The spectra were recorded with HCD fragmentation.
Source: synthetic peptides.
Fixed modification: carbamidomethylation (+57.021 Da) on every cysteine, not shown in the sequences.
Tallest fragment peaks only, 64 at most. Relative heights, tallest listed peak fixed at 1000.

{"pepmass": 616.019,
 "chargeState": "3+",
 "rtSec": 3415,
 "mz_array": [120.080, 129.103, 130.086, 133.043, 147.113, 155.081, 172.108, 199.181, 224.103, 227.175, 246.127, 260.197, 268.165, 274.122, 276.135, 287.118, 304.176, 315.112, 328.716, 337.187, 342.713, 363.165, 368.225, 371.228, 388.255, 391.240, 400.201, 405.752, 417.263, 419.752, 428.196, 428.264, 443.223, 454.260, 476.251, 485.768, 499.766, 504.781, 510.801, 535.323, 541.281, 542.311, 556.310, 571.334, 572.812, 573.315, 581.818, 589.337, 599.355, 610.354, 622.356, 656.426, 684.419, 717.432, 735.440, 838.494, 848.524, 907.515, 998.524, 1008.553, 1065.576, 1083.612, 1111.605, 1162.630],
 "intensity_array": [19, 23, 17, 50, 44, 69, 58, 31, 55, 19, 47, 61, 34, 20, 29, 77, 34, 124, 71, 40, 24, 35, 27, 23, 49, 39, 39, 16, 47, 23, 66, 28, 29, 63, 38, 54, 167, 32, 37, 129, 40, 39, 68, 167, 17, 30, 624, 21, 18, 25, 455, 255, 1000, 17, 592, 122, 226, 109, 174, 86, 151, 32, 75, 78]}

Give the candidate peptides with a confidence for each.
{"FRIPGLPGCILSFQLK": 0.99}

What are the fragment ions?
imm(F)	120.080
y1-H2O	129.103
y1-NH3	130.086
imm(C(cam))	133.043
y1	147.113
int PG	155.081
int IL-CO	199.181
int IL	227.175
int CI-CO	246.127
y2	260.197
y4²⁺	268.165
int CI	274.122
int FQ	276.135
b2	304.176
int PGC	315.112
b6²⁺	342.713
int SFQ	363.165
y6²⁺	368.225
y3-NH3	371.228
y3	388.255
b7²⁺	391.240
b3	417.263
b8²⁺	419.752
int LPGC	428.196
int LSFQ	476.251
b9²⁺	499.766
y8²⁺	504.781
y4	535.323
int PGCIL	541.281
b10²⁺	556.310
b5	571.334
y10-H2O²⁺	572.812
y10²⁺	581.818
y5	622.356
a6	656.426
b6	684.419
y6-H2O	717.432
y6	735.440
b8	838.494
y7	848.524
b9	998.524
y8	1008.553
y9	1065.576
a10	1083.612
b10	1111.605
y10	1162.630

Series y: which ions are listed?
y1, y2, y3, y4, y5, y6, y7, y8, y9 and y10.

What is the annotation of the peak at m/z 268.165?
The peak at m/z 268.165 is y4²⁺: the last 4 residues (FQLK), charge 2+.

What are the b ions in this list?
b2, b3, b5, b6, b7, b8, b9 and b10.

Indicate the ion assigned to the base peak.
m/z 684.419, ion b6, the first 6 residues (FRIPGL), charge 1+.